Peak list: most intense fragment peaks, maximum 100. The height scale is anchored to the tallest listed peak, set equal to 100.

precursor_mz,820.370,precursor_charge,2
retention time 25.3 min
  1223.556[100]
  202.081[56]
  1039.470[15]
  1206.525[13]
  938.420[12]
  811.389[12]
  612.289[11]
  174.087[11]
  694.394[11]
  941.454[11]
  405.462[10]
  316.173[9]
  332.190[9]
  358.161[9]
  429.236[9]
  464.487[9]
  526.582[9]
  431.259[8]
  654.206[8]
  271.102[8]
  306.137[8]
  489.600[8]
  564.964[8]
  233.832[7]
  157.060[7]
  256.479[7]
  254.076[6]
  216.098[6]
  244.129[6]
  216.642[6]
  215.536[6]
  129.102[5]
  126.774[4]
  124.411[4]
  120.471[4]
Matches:
1. NSSQPSTANNGSNSFK (prob. 90%)
PTMs: none | Molecular formula: C65H102N22O28 | Calculated mass: 1638.7234 Da | Explained intensity: 55% | Source protein: Tyrosine-protein phosphatase CDC14 (CDC14, Q00684) | Residues: 406-421 | Observed mass: 1638.725 Da | Order taken from the database: N1-S2, S3-Q4, P5-S6, A8-K16
What each peak is: 129.102 y1-H2O, 174.087 a2, 202.081 b2, 216.098 SQ internal, 271.102 b3-H2O, 612.289 y12^2, 938.420 y9, 1039.470 y10, 1206.525 y12-NH3, 1223.556 y12

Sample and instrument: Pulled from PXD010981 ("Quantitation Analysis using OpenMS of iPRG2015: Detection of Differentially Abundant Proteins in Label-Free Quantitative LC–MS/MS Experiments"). Species sampled: Saccharomyces cerevisiae. Sample details: strain: S288c (ATCC 204508); material: tryptic digest of whole cells with spiked-in protein digests; spike-in mixture: sample 1. The protein sample was treated with trypsin for digestion. Fragmentation was carried out by HCD, with Q Exactive as the instrument.